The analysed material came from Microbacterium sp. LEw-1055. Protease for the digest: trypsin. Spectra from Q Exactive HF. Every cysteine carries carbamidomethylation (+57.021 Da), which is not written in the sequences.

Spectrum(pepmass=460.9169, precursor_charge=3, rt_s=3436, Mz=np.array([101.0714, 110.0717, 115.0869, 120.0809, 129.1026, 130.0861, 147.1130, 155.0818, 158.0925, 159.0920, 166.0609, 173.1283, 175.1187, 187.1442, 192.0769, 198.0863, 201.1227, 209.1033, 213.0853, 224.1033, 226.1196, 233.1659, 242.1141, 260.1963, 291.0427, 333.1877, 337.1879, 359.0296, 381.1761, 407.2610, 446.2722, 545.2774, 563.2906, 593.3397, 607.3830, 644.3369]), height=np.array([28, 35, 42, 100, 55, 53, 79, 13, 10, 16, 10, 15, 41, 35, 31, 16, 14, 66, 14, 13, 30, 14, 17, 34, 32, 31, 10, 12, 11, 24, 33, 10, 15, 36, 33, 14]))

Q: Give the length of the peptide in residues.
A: Residue count: 13.

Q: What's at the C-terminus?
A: It is arginine (R).

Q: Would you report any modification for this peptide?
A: No, none.

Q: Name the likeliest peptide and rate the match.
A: AHPGSLPQFITGR
Reliability: 99%

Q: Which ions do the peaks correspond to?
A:
175.1187 y1
333.1877 y3
446.2722 y4
593.3397 y5
209.1033 b2
563.2906 b6
158.0925 y1-NH3
545.2774 b6-H2O
224.1033 int. PGS-H2O
242.1141 int. PGS
644.3369 int. PQFITG
101.0714 immonium Q
110.0717 immonium H
120.0809 immonium F

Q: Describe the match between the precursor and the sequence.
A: m/z calculated: 460.9176. Resulting error: -1.5 ppm.

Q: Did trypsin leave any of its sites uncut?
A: Zero.